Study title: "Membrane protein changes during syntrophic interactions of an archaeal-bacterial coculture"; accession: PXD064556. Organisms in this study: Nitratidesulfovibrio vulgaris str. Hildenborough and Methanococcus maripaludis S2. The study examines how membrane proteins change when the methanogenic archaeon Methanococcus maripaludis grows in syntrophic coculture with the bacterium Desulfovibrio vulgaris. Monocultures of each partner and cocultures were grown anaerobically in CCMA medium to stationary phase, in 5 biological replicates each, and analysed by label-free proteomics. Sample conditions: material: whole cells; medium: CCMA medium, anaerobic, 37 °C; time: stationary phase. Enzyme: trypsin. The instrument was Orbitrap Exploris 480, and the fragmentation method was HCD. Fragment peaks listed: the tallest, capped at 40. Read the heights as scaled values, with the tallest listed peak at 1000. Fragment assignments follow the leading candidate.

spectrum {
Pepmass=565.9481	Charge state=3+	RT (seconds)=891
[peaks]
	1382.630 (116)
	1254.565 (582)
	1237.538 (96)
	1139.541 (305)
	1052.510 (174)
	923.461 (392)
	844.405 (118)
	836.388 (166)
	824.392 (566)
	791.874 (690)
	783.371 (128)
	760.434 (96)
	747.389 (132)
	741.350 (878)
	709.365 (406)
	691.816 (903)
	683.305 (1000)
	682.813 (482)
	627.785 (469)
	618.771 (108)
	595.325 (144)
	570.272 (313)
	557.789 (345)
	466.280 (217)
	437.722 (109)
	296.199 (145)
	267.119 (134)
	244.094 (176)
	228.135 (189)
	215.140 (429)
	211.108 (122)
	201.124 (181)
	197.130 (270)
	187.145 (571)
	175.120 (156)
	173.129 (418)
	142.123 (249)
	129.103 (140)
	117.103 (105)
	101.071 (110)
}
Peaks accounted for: y3 = 466.280 | y4 = 595.325 | y5 = 709.365 | y6 = 824.392 | y7 = 923.461 | y8 = 1052.510 | y9 = 1139.541 | y9 2+ = 570.272 | y10 = 1254.565 | y10 2+ = 627.785 | y11 = 1382.630 | y11 2+ = 691.816 | y12 2+ = 741.350 | y13 2+ = 791.874 | b2 = 215.140 | y1-H2O = 129.103 | y10-NH3 = 1237.538 | y11-H2O 2+ = 682.813 | y11-NH3 2+ = 683.305 | b2-H2O = 197.130 | b3-H2O = 296.199 | a2 = 187.145 | TV-CO internal = 173.129 | TV internal = 201.124 | VQ internal = 228.135 | QD internal = 244.094 | imm(Q) = 101.071
First choice: ITVQDSEVDNEYRK
Estimated confidence: confident
Chemical formula: C71H114N20O28
Mass error: +6.7 ppm
Organism: Nitratidesulfovibrio vulgaris
Precursor neutral mass: 1694.822 Da
Residues the ladder does not order: Y12-K14